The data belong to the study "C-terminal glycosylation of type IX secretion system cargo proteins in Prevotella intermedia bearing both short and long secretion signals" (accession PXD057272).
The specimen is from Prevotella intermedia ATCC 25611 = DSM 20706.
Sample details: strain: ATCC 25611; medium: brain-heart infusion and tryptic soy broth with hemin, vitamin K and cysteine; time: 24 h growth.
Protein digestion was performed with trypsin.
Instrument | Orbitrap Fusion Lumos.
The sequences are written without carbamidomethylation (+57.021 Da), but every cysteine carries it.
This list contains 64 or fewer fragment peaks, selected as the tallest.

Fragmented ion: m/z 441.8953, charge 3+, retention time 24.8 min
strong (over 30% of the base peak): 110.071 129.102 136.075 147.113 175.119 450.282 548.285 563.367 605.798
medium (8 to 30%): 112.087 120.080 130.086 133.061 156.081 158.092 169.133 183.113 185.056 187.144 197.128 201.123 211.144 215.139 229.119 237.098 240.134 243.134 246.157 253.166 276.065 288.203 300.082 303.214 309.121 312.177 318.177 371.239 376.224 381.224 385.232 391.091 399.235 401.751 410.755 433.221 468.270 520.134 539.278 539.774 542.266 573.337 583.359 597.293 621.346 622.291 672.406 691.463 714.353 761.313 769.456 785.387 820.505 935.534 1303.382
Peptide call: LDCDEKLFKR - 0.99
Modifications: only the fixed ones; Share of listed intensity explained: 45%; Bond coverage: 9 of 9; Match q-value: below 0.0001; Stretches of unproven order: none
Ion assignments: 605.798 (y9^2), 175.119 (y1), 563.367 (y4), 450.282 (y3), 548.285 (y8^2), 691.463 (y5), 276.065 (internal-DC), 935.534 (y7), 120.080 (Imm-F), 820.505 (y6), 201.123 (a2), 401.751 (y6-18^2), 468.270 (y7^2), 539.774 (y8-17^2), 391.091 (internal-DCD), 229.119 (b2), 303.214 (y2), 520.134 (internal-DCDE), 158.092 (y1-17), 410.755 (y6^2), 112.087 (Imm-R-17), 539.278 (y8-18^2), 761.313 (b6)